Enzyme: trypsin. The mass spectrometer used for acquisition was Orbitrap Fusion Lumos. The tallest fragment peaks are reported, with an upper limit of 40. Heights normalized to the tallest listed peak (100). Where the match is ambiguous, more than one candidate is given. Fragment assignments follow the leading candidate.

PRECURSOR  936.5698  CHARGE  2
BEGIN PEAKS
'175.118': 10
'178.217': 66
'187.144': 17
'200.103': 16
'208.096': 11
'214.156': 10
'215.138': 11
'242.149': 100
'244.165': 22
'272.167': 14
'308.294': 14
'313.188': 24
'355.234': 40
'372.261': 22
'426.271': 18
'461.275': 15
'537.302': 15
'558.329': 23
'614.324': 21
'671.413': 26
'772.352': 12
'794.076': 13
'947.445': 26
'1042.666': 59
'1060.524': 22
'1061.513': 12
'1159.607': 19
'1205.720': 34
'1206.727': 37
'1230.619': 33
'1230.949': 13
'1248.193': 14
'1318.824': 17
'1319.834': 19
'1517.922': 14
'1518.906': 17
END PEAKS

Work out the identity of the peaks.
244.165: y2, 372.261: y3, 1042.666: y9, 1205.720: y10, 1318.824: y11, 1517.922: y13, 242.149: b2, 355.234: b3, 426.271: b4, 537.302: b5-NH3, 214.156: a2, 200.103: int. AQ, 313.188: int. QIA, 461.275: int. ISIF, 558.329: int. PISIF, 671.413: int. PISIFI, 1206.727: y10 M+1, 1319.834: y11 M+1

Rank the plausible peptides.
LQIAQLYPISIFIKPK (confident, 99%)

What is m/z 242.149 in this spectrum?
At m/z 242.149: b2, corresponding to the first 2 residues (LQ), charge 1+.

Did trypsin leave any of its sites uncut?
There are none.

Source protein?
Disks large homolog 1 (DLG1, Q12959), residues 818 to 833.